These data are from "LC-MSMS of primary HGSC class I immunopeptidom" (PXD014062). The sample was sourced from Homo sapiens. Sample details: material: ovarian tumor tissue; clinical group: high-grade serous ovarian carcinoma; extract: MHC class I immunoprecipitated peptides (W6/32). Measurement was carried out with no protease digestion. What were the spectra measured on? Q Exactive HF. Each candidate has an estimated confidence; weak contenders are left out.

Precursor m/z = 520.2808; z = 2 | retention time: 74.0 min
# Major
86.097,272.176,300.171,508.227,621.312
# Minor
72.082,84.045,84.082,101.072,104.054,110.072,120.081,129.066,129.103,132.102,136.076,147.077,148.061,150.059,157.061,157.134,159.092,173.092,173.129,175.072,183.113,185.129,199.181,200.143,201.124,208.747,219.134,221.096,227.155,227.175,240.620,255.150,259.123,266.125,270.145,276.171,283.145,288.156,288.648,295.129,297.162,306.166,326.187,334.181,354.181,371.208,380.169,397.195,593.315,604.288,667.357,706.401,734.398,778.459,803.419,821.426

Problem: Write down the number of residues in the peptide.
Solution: Its length is 9 residues.

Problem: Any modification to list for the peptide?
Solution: No, none.

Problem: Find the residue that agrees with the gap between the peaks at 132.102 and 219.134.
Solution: Here the gap is 87.032, a match for serine (S) with its residue mass of 87.032.

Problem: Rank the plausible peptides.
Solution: HQNQLLSSL
Assignment confidence: secure

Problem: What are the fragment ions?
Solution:
132.102: y1
219.134: y2
306.166: y3
266.125: b2
380.169: b3
508.227: b4
621.312: b5
734.398: b6
821.426: b7
201.124: y2-H2O
288.156: y3-H2O
604.288: b5-NH3
803.419: b7-H2O
593.315: a5
706.401: a6
147.077: SS-CO internal
157.061: SS-H2O internal
175.072: SS internal
199.181: LL-CO internal
227.175: LL internal
84.045: imm. Q-NH3
86.097: imm. L/I
101.072: imm. Q
110.072: imm. H